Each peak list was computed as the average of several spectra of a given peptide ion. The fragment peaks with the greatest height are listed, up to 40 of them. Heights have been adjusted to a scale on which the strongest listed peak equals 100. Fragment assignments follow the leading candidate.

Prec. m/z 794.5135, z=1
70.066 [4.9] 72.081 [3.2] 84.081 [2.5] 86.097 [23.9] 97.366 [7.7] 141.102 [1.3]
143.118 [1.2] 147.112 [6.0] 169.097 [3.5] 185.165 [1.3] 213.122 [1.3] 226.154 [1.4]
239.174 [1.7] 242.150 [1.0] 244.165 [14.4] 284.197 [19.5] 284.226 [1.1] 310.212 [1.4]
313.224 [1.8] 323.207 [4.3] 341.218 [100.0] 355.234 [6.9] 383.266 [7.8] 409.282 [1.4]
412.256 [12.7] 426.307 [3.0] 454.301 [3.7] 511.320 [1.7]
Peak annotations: 341.218: y3 | 86.097: imm. L/I | 284.197: b3 | 244.165: y2 | 412.256: y4 | 383.266: b4 | 147.112: y1 | 70.066: imm. P | 323.207: y3-H2O | 454.301: b5 | 169.097: internal AP | 72.081: imm. V | 426.307: a5 | 84.081: imm. K-NH3 | 511.320: y5 | 226.154: y2-H2O | 141.102: internal AP-CO | 143.118: a2
Candidate: GLIVAPPK
Confidence: 0.99
Modifications: none | Theoretical neutral mass: 793.5062 Da | Cleavages seen: 5 of 7 | Order not shown by the fragments: G1-I3

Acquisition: Organism(s): Escherichia coli. For these spectra the fragmentation method was HCD.